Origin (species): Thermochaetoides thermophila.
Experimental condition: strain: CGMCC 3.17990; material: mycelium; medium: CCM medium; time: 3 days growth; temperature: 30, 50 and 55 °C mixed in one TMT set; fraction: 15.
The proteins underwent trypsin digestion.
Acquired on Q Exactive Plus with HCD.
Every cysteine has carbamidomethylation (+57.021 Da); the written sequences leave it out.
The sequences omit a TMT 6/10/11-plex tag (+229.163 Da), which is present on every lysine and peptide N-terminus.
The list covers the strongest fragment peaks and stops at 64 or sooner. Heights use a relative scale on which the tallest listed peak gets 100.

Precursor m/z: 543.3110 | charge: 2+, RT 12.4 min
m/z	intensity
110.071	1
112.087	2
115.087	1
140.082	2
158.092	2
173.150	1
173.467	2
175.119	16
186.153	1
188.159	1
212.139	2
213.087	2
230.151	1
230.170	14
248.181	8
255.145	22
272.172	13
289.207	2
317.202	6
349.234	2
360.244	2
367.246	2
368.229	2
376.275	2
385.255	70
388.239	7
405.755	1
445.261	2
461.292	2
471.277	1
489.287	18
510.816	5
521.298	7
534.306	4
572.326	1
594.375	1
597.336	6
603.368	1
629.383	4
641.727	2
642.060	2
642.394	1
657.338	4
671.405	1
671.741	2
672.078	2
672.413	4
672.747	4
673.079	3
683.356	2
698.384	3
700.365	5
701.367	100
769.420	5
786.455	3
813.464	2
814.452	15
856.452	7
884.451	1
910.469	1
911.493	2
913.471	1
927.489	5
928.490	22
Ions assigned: 112.087 immonium R-NH3, 158.092 y1-NH3, 175.119 y1, 213.087 internal-PD, 230.170 whole tag, 255.145 y2-NH3, 272.172 y2, 289.207 a1, 317.202 b1, 360.244 a2, 367.246 y3-H2O, 368.229 y3-NH3, 385.255 y3, 388.239 b2, 461.292 a3, 471.277 b3-H2O, 489.287 b3, 534.306 prec-H2O^2+, 597.336 y5, 683.356 b5-H2O, 698.384 y6, 701.367 b5, 769.420 y7, 786.455 a6, 814.452 b6
Sequence: SATPDIPR - confident
Modifications: only the fixed ones
Precursor mass error: -0.5 ppm
Bond coverage: 6 of 7
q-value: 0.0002
Source protein: Protein kinase domain-containing protein (CTHT_0036940, G0S7N3)
Protein positions: 249-256